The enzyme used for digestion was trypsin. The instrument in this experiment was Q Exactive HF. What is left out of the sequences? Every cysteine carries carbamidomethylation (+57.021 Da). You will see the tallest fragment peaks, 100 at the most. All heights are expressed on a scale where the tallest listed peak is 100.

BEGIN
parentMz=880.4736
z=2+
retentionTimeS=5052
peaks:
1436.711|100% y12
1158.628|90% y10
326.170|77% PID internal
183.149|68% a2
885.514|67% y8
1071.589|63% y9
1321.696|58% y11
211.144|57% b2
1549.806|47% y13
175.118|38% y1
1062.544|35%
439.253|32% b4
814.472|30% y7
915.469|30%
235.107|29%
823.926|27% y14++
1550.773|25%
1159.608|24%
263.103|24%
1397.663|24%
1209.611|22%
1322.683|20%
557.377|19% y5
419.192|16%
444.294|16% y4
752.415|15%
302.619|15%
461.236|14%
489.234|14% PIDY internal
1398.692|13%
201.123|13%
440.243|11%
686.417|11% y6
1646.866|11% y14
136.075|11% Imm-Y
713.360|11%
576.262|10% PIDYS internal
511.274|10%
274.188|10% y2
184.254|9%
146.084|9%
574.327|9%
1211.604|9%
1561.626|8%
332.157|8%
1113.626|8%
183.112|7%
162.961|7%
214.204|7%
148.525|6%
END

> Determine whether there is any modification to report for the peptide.
None to report.

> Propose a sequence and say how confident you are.
IPIDYSWAQELGLVR 0.99

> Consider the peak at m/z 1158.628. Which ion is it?
You are looking at y10 at m/z 1158.628, which corresponds to the last 10 residues (SWAQELGLVR), charge 1+.

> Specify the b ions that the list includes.
b2 and b4.